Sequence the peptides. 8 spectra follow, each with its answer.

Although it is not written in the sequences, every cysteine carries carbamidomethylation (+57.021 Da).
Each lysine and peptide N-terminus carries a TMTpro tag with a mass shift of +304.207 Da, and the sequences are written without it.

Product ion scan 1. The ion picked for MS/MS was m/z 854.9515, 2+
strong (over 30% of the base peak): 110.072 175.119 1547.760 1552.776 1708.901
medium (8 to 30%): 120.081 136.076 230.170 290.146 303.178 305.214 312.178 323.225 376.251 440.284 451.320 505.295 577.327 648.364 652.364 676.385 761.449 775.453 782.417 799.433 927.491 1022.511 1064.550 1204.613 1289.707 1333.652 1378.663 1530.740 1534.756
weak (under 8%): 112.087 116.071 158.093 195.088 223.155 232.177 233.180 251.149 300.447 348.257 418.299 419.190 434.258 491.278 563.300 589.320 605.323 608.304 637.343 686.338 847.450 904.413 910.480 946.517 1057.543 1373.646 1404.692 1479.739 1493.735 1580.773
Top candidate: AEFFQHLIEDR
How sure: secure
Modifications: only the fixed ones
Share of listed intensity explained: 41%
Protein: Protein transport protein Sec24B (SEC24B, O95487)
Peak assignments: 175.12 is y1 +R; 290.15 is y2 +D; 419.19 is y3 +E; 782.42 is y6 +HLI; 910.48 is y7 +Q; 1057.54 is y8 +F; 1204.61 is y9 +F; 1333.65 is y10 +E; 376.25 is b1 +A; 505.30 is b2 +E; 652.36 is b3 +F; 799.43 is b4 +F; 927.49 is b5 +Q; 1064.55 is b6 +H; 589.32 is b7^2+ +L; 158.09 is y1-NH3; 637.34 is b8-NH3^2+; 348.26 is a1; 1708.90 is precursor; 110.07 is H immonium; 112.09 is R-NH3 immonium; 120.08 is F immonium; 305.21 is cleaved tag

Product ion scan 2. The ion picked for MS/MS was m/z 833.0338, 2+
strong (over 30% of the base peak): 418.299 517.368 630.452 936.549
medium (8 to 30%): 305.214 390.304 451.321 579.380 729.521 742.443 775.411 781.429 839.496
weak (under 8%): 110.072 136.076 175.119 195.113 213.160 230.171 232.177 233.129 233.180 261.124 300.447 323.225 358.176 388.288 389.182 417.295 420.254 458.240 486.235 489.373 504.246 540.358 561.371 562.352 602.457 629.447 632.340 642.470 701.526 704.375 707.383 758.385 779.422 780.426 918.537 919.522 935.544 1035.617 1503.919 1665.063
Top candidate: IVLVPPYQK
How sure: secure
Modifications: only the fixed ones
Share of listed intensity explained: 85%
Protein: Protein phosphatase 1 regulatory subunit 3A (PPP1R3A, Q16821)
Peak assignments: 451.32 is y1 +K; 579.38 is y2 +Q; 742.44 is y3 +Y; 839.50 is y4 +P; 420.25 is y4^2+; 936.55 is y5 +P; 1035.62 is y6 +V; 418.30 is b1 +I; 517.37 is b2 +V; 630.45 is b3 +L; 729.52 is b4 +V; 561.37 is y2-H2O; 562.35 is y2-NH3; 919.52 is y5-NH3; 390.30 is a1; 489.37 is a2; 602.46 is a3; 701.53 is a4; 1665.06 is precursor; 195.11 is internal PP; 213.16 is internal VL; 233.13 is internal PY-CO; 261.12 is internal PY; 358.18 is internal PPY; 389.18 is internal PYQ; 486.24 is internal PPYQ; 136.08 is Y immonium; 305.21 is cleaved tag

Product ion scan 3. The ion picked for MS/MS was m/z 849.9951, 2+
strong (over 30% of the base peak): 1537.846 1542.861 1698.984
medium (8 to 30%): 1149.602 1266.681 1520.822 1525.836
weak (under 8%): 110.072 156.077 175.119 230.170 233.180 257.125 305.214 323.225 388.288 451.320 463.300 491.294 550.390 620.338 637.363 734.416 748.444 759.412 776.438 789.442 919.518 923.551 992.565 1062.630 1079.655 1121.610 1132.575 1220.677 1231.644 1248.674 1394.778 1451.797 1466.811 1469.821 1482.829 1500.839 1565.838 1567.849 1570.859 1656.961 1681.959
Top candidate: WERPFEVK
How sure: probable
Modifications: only the fixed ones
Share of listed intensity explained: 34%
Protein: Alpha-1-antitrypsin (SERPINA1, P01009)
Peak assignments: 451.32 is y1 +K; 550.39 is y2 +V; 923.55 is y5 +PFE; 1079.66 is y6 +R; 491.29 is b1 +W; 620.34 is b2 +E; 776.44 is b3 +R; 1149.60 is b6 +PFE; 1248.67 is b7 +V; 1062.63 is y6-NH3; 759.41 is b3-NH3; 1132.58 is b6-NH3; 1231.64 is b7-NH3; 463.30 is a1; 748.44 is a3; 1121.61 is a6; 1220.68 is a7; 1698.98 is precursor; 305.21 is cleaved tag

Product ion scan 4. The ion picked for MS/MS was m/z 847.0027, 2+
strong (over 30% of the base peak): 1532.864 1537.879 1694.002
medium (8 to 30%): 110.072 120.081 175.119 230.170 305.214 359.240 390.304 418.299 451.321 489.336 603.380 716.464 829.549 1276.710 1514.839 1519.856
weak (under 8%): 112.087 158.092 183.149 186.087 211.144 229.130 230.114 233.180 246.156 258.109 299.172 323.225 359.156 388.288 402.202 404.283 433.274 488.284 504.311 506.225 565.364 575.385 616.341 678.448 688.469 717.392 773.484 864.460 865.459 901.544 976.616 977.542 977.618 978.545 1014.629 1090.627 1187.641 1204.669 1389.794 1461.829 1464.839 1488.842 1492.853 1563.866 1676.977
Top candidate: LANILFTQELAR
How sure: secure
Modifications: only the fixed ones
Share of listed intensity explained: 36%
Protein: Retinol dehydrogenase 11 (RDH11, Q8TC12)
Peak assignments: 175.12 is y1 +R; 246.16 is y2 +A; 359.24 is y3 +L; 488.28 is y4 +E; 616.34 is y5 +Q; 717.39 is y6 +T; 864.46 is y7 +F; 977.54 is y8 +L; 1090.63 is y9 +I; 1204.67 is y10 +N; 418.30 is b1 +L; 489.34 is b2 +A; 603.38 is b3 +N; 716.46 is b4 +I; 829.55 is b5 +L; 976.62 is b6 +F; 158.09 is y1-NH3; 229.13 is y2-NH3; 1187.64 is y10-NH3; 390.30 is a1; 575.39 is a3; 688.47 is a4; 299.17 is internal ANI; 359.16 is internal TQE; 506.23 is internal FTQE; 112.09 is R-NH3 immonium; 120.08 is F immonium; 305.21 is cleaved tag

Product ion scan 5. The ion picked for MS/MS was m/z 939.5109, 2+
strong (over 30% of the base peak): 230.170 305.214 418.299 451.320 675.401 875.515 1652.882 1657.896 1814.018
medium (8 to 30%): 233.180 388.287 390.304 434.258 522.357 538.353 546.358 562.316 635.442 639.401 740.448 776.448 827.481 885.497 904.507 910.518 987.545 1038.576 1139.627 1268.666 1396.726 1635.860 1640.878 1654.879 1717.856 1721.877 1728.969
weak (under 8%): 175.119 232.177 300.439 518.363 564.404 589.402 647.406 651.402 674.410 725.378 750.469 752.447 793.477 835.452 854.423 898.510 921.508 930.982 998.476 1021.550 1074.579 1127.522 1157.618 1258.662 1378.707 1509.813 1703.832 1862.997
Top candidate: LQETQM[Oxidation]STTSK
How sure: secure
Modifications: oxidation on M6
Share of listed intensity explained: 42%
Protein: Homeobox protein cut-like 1 (CUX1, P39880)
Peak assignments: 451.32 is y1 +K; 538.35 is y2 +S; 639.40 is y3 +T; 740.45 is y4 +T; 827.48 is y5 +S; 418.30 is b1 +L; 546.36 is b2 +Q; 675.40 is b3 +E; 776.45 is b4 +T; 904.51 is b5 +Q; 910.52 is y6-CH4SO; 1038.58 is y7-CH4SO; 1139.63 is y8-CH4SO; 1268.67 is y9-CH4SO; 1396.73 is y10-CH4SO; 987.55 is b6-CH4SO; 1074.58 is b7-CH4SO; 390.30 is a1; 518.36 is a2; 647.41 is a3; 305.21 is cleaved tag

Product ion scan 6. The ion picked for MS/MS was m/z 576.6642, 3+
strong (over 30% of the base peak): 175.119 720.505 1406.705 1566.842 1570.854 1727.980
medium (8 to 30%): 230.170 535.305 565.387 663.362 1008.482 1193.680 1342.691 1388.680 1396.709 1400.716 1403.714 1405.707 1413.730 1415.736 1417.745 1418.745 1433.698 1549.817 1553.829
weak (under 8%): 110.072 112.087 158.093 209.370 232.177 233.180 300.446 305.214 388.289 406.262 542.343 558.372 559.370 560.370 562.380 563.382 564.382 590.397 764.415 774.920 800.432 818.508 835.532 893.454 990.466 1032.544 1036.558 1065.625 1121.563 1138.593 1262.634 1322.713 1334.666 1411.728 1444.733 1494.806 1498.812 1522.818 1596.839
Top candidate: TEQTEDLKR
How sure: secure
Modifications: only the fixed ones
Share of listed intensity explained: 27%
Protein: Serine/threonine-protein phosphatase CPPED1 (CPPED1, Q9BRF8)
Peak assignments: 175.12 is y1 +R; 720.51 is y3 +LK; 835.53 is y4 +D; 1065.63 is y6 +TE; 1193.68 is y7 +Q; 1322.71 is y8 +E; 406.26 is b1 +T; 535.31 is b2 +E; 663.36 is b3 +Q; 764.42 is b4 +T; 893.45 is b5 +E; 1008.48 is b6 +D; 1121.56 is b7 +L; 158.09 is y1-NH3; 590.40 is y2-NH3; 818.51 is y4-NH3; 990.47 is b6-H2O; 1727.98 is precursor; 112.09 is R-NH3 immonium; 305.21 is cleaved tag

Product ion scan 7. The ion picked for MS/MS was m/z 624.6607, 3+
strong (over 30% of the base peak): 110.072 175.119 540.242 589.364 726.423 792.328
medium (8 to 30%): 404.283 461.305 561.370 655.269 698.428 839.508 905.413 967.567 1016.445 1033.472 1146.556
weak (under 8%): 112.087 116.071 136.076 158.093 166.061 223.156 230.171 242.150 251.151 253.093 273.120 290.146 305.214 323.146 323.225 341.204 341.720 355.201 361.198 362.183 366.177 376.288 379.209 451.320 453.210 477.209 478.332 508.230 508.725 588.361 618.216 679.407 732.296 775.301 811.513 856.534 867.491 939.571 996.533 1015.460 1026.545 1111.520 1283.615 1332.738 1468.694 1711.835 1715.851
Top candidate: VGQHLQLHDSYDR
How sure: secure
Modifications: only the fixed ones
Share of listed intensity explained: 91%
Protein: Myosin-binding protein C, cardiac-type (MYBPC3, Q14896)
Peak assignments: 175.12 is y1 +R; 290.15 is y2 +D; 453.21 is y3 +Y; 540.24 is y4 +S; 655.27 is y5 +D; 792.33 is y6 +H; 905.41 is y7 +L; 1033.47 is y8 +Q; 1146.56 is y9 +L; 1283.62 is y10 +H; 1468.69 is y12 +GQ; 404.28 is b1 +V; 461.31 is b2 +G; 589.36 is b3 +Q; 726.42 is b4 +H; 839.51 is b5 +L; 967.57 is b6 +Q; 1332.74 is b9 +LHD; 158.09 is y1-NH3; 273.12 is y2-NH3; 775.30 is y6-NH3; 1015.46 is y8-H2O; 1016.45 is y8-NH3; 508.23 is y8-H2O^2+; 508.73 is y8-NH3^2+; 355.20 is b4-NH3^2+; 376.29 is a1; 561.37 is a3; 698.43 is a4; 811.51 is a5; 939.57 is a6; 223.16 is internal HL-CO; 242.15 is internal LQ; 251.15 is internal HL; 253.09 is internal HD; 323.15 is internal GQH; 366.18 is internal LHD; 379.21 is internal QHL; 110.07 is H immonium; 112.09 is R-NH3 immonium; 136.08 is Y immonium; 305.21 is cleaved tag

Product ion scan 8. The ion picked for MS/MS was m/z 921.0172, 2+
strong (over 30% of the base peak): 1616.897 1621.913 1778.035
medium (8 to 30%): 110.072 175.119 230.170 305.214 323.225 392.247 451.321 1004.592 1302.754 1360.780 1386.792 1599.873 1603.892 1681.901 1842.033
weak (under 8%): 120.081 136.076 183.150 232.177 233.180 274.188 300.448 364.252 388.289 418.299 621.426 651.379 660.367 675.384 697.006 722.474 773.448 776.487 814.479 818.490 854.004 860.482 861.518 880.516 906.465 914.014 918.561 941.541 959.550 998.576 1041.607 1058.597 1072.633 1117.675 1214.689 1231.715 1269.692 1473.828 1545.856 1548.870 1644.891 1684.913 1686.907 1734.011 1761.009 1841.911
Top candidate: SM[Oxidation]ANLSVLFGQVVR
How sure: probable
Modifications: oxidation on M2
Share of listed intensity explained: 18%
Protein: Mitochondrial potassium channel ATP-binding subunit (ABCB8, Q9NUT2)
Peak assignments: 175.12 is y1 +R; 274.19 is y2 +V; 818.49 is y7; 1004.59 is y9 +SV; 1117.68 is y10 +L; 1231.72 is y11 +N; 1302.75 is y12 +A; 392.25 is b1 +S; 1214.69 is y11-NH3; 660.37 is b4-CH4SO; 773.45 is b5-CH4SO; 860.48 is b6-CH4SO; 906.47 is b6-H2O; 959.55 is b7-CH4SO; 1072.63 is b8-CH4SO; 364.25 is a1; 120.08 is F immonium; 305.21 is cleaved tag

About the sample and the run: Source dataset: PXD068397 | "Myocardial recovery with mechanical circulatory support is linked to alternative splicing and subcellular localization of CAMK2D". Organism: Homo sapiens. Digest: trypsin. The instrument was Q Exactive HF-X. Fragments with a clear isotope pattern were recalculated as singly charged ions.